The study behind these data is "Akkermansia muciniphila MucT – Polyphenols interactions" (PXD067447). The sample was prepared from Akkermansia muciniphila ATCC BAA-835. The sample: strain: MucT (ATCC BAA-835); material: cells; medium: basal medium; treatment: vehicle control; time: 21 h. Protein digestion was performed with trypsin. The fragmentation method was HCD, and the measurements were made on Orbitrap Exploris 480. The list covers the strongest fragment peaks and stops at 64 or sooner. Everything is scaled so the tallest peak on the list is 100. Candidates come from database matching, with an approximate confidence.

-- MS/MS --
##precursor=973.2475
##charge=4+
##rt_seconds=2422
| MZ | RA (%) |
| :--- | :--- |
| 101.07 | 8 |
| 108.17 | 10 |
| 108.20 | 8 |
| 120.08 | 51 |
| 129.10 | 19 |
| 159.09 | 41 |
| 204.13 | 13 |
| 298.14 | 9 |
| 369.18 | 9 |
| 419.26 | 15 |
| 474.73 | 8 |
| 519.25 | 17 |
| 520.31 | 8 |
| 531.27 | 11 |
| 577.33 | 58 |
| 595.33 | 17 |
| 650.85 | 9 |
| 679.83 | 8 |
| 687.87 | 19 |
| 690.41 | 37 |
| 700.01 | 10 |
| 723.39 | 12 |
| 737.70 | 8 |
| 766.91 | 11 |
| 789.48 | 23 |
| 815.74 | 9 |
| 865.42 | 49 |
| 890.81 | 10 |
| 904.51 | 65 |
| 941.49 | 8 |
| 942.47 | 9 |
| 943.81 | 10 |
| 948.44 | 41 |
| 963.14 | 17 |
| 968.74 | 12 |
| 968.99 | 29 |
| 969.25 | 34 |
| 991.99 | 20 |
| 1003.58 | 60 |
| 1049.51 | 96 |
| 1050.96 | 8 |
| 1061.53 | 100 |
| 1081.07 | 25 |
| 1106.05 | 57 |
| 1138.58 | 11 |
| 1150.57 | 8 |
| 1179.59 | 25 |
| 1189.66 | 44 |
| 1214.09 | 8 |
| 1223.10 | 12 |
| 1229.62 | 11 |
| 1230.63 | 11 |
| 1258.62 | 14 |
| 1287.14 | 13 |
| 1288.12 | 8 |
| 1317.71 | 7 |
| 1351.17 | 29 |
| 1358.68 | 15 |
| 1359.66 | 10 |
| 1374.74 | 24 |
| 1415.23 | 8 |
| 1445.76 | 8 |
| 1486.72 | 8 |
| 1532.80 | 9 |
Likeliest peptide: EFRVEASELPAEGAKDPGVDLFSAGQWVDVIGTSKGK (99%)
Molecular formula: C173H269N45O57
Calculated monoisotopic mass: 3888.9534 Da
Bond coverage: 24 of 36
Protein: Large ribosomal subunit protein uL3 (rplC, B2UMU0)
Position in protein: 83-119
Protein's organism: Akkermansia muciniphila
Order not fixed by the main ion series: E1-E8, P10-A11, G13-A14, P17-G18, S34-K35, G36-K37
Peak identities: imm. Q 101.07; imm. F 120.08; y1-H2O 129.10; imm. W 159.09; y2 204.13; int. PAE 298.14; int. DPGV 369.18; y4 419.26; b8++ 474.73; y5 520.31; b9++ 531.27; y6 577.33; y11++ 595.33; y12-NH3++ 650.85; b12++ 679.83; y13++ 687.87; y7 690.41; b20+++ 700.01; y14++ 723.39; b21+++ 737.70; y15++ 766.91; y8 789.48; b23+++ 815.74; b16++ 865.42; y9 904.51; b18++ 942.47; y28+++ 943.81; b8 948.44; b27+++ 963.14; precursor-H2O++++ 968.74; precursor-NH3++++ 968.99; precursor-NH3++++ iso1 969.25; b19++ 991.99; y10 1003.58; b20++ 1049.51; b9 1061.53; y21++ 1081.07; b21++ 1106.05; y22++ 1138.58; b22++ 1179.59; y11 1189.66; b23-H2O++ 1214.09; b23++ 1223.10; b11 1229.62; b11 iso1 1230.63; b24++ 1258.62; b25++ 1287.14; y12 1317.71; b26++ 1351.17; y13 1374.74; y28++ 1415.23; y14 1445.76; b14 1486.72; y15 1532.80